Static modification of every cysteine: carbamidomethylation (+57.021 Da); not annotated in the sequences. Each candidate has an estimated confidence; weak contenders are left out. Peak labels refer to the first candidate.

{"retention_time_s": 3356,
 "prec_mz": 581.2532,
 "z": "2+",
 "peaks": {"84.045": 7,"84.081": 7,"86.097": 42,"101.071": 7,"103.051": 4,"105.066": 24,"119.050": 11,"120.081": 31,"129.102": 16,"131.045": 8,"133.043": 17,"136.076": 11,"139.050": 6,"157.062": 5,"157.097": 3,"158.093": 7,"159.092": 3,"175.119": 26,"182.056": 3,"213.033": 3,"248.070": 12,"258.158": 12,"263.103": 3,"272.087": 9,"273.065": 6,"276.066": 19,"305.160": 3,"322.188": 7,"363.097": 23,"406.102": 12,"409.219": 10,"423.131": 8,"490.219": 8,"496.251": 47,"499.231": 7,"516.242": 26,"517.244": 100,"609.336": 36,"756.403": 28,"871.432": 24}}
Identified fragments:
86.097  imm(L/I)
103.051  a1
120.081  imm(F)
131.045  b1
133.043  imm(C(cam))
158.093  y1-NH3
175.119  y1
248.070  int. CD-CO
263.103  int. DF
273.065  b2-H2O
276.066  int. CD
305.160  y2-NH3
322.188  y2
406.102  b3
409.219  y3
423.131  int. CDF
496.251  y4
609.336  y5
756.403  y6
871.432  y7
Top candidate: [Carbamyl]-SCDFLSSFR, 99%
Modifications: carbamylation on the N-terminus | Calculated mass: 1160.4921 Da | Mass error: -0.2 ppm | Explained intensity: 54% | Cleavages seen: 8 of 8 | Protein match: Serpin B6 (SERPINB6, P35237) | Species: Homo sapiens | Order not shown by the fragments: none

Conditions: Sample organism: Homo sapiens. Conditions of this sample: material: lung tissue; clinical group: lung squamous cell carcinoma tumor; method: label-free LC-MS/MS, Q Exactive, basic reversed-phase fractionation; fraction: bRPLC fraction 12. Peptides were generated by digestion with trypsin. Acquired with HCD fragmentation.